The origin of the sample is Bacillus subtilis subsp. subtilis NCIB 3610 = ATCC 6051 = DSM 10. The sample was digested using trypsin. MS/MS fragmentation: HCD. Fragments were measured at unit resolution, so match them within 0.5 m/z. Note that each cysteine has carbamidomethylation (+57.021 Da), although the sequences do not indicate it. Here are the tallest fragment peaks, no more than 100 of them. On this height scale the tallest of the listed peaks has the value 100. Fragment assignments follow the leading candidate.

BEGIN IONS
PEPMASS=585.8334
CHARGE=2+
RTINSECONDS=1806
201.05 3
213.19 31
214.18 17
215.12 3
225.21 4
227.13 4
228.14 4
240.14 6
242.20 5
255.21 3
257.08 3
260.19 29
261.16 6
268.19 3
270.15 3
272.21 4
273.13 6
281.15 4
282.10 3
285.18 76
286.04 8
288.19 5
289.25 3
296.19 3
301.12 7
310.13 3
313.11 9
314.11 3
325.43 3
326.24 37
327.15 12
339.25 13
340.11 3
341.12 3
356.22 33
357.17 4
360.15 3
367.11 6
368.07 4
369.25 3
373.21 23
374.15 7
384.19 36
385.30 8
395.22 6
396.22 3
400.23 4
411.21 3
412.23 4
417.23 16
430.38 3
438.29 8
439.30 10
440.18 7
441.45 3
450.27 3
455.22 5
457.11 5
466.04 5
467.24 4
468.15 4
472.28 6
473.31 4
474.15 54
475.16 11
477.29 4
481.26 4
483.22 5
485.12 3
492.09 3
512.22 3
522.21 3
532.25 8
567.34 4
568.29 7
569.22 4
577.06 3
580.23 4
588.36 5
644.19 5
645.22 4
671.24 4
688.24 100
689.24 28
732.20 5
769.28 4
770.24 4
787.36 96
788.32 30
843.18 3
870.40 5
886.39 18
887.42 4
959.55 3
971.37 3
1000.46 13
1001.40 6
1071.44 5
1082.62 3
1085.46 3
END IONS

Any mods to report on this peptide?
Negative.

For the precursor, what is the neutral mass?
1169.652 Da, which is the difference m/z − 1.00728 multiplied by 2.

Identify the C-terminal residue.
Arginine, symbol R.

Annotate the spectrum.
360.15 (y3+ +ANR); 417.23 (y4+ +G); 474.15 (y5+ +G); 688.24 (y7+ +TL); 787.36 (y8+ +V); 886.39 (y9+ +V); 1000.46 (y10+ +N); 1071.44 (y11+ +A); 285.18 (b3+ +VAN); 384.19 (b4+ +V); 483.22 (b5+ +V); 457.11 (y5-NH3+); 671.24 (y7-NH3+); 367.11 (b4-NH3+); 257.08 (a3+); 356.22 (a4+); 455.22 (a5+); 385.30 (b4+ iso1); 475.16 (y5+ iso1); 689.24 (y7+ iso1); 788.32 (y8+ iso1); 887.42 (y9+ iso1); 1001.40 (y10+ iso1)

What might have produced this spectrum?
VANVVTLGGANR [firm, 99%]

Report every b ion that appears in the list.
b3, b4 and b5.

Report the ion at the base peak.
The peak at m/z 688.24 comes from y7+, that is, the last 7 residues (TLGGANR), charge 1+.

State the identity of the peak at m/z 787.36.
It is y8+ at m/z 787.36: the last 8 residues (VTLGGANR), charge 1+.